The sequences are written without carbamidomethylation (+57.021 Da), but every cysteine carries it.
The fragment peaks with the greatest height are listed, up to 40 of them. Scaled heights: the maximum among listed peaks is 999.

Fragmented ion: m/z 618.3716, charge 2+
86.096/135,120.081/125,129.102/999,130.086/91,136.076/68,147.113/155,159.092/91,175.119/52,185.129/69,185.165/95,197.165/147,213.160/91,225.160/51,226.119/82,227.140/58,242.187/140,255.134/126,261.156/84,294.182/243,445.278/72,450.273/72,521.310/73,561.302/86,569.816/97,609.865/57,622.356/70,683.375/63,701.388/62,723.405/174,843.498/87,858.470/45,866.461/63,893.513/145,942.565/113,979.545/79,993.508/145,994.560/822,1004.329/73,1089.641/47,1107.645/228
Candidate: KITGLTTAGVFK [0.99]
Mods: none
Chemical formula: C57H98N14O16
Theoretical neutral mass: 1234.7285 Da
Precursor error: +0.1 ppm
Intensity explained: 69%
Cleavage: one end was not made by the enzyme
Order taken from the database: G4-L5
Identified fragments:
129.102  y1-H2O
994.560  y10
294.182  y2
1107.645  y11
723.405  y7
147.113  y1
893.513  y9
242.187  b2
86.096  immonium L/I
120.081  immonium F
942.565  b10
130.086  y1-NH3
843.498  b9
521.310  y5
450.273  y4
622.356  y6
609.865  p-NH3++
225.160  b2-NH3
1089.641  b11

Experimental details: organism=Prevotella intermedia ATCC 25611 = DSM 20706. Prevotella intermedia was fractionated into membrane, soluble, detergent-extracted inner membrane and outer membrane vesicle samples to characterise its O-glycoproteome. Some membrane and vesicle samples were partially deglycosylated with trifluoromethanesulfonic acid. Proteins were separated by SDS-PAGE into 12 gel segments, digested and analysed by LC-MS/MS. Conditions of this sample: strain: ATCC 25611. Protein digestion was performed with trypsin. The mass spectrometer used for acquisition was Orbitrap Fusion Lumos.